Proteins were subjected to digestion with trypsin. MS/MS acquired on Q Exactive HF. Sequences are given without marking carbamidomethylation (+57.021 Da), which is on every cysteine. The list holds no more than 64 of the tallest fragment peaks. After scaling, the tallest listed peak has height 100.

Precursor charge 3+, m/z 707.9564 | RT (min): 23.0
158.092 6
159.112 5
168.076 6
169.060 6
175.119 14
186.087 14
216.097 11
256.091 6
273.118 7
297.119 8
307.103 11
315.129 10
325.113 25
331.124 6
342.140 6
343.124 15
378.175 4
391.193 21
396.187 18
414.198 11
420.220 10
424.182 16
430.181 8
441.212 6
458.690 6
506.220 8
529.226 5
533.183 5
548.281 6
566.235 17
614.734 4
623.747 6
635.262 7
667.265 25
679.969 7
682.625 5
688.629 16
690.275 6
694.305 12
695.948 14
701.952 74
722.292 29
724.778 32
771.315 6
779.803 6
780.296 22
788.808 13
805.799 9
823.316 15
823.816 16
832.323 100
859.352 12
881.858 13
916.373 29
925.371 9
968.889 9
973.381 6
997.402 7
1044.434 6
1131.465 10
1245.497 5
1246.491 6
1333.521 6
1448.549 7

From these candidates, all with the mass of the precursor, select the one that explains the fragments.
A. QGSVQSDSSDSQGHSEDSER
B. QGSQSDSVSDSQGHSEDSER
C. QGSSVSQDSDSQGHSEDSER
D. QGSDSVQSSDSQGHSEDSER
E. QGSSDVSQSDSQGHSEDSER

The peptide is QGSSVSQDSDSQGHSEDSER (C). Ion types: b and y; matched: 21 for A, 22 for B, 26 for C, 21 for D and 22 for E.

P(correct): 99%
Peak labels: y1 at 175.119; y3 at 391.193; y4 at 506.220; y5 at 635.262; y6 at 722.292; y7 at 859.352; y7^2 at 430.181; y8 at 916.373; y8^2 at 458.690; y9 at 1044.434; y10 at 1131.465; y10^2 at 566.235; y11 at 1246.491; y11^2 at 623.747; y12 at 1333.521; y12^2 at 667.265; y13 at 1448.549; y13^2 at 724.778; y14^2 at 788.808; y15^2 at 832.323; y16^2 at 881.858; y17^2 at 925.371; y18^2 at 968.889; y19^2 at 997.402; b2 at 186.087; b3 at 273.118; y14-18^2 at 779.803; y14-17^2 at 780.296; y15-18^2 at 823.316; y15-17^2 at 823.816; b2-18 at 168.076; b2-17 at 169.060; b3-17 at 256.091; b4-18 at 342.140; b4-17 at 343.124; b5-18 at 441.212; b6-17 at 529.226; b10-18 at 973.381; b13-18 at 1245.497; a2 at 158.092; precursor-18^3 at 701.952; int(SQ) at 216.097; int(SQD) at 331.124